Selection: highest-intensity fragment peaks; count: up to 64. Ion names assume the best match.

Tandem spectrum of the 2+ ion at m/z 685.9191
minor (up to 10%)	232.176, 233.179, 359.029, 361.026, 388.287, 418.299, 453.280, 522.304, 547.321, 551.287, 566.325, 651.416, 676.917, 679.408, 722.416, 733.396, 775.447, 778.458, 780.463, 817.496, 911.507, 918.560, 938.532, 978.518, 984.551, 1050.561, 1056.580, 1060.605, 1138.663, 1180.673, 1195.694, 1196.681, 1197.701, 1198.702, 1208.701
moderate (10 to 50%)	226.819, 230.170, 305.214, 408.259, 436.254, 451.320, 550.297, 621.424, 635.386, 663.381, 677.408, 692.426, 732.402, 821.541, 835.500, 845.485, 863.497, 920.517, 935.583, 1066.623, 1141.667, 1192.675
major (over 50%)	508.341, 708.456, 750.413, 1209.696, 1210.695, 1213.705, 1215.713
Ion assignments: 451.32 y1 | 508.34 y2 | 621.42 y3 | 708.46 y4 | 821.54 y5 | 935.58 y6 | 436.25 b1 | 550.30 b2 | 663.38 b3 | 750.41 b4 | 863.50 b5 | 920.52 b6 | 918.56 y6-NH3 | 732.40 b4-H2O | 845.49 b5-H2O | 408.26 a1 | 522.30 a2 | 635.39 a3 | 722.42 a4 | 835.50 a5 | 676.92 precursor-H2O++ | 677.41 precursor-NH3++ | 305.21 whole tag
Best hit: [TMTpro]-MNLSIGK[TMTpro] (prob. 0.99)
Mods: a TMTpro tag on the N-terminus and a TMTpro tag on K7; Formula: C48[13C]14H109N11[15N]4O16S; Calculated mass: 1369.8249 Da; Cleavages seen: 6 of 6; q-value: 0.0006; Protein match: Adenylate kinase (adk, P61115); Observed mass: 1369.824 Da; Residues the ladder does not order: none

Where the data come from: Sample organism: Bdellovibrio bacteriovorus HD100. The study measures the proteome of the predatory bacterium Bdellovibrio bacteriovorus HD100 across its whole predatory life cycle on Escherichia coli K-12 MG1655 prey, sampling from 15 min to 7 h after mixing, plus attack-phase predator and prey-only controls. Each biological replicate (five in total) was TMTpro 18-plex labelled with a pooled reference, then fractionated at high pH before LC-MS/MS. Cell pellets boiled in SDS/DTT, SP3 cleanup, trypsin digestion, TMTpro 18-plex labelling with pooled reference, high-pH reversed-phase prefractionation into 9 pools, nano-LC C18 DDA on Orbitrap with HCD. The sample: strain: HD100 and K-12 MG1655; material: cell pellet; genotype: wild type; medium: Ca/HEPES buffer. Proteolysis was carried out with trypsin. The data come from Orbitrap Fusion Lumos.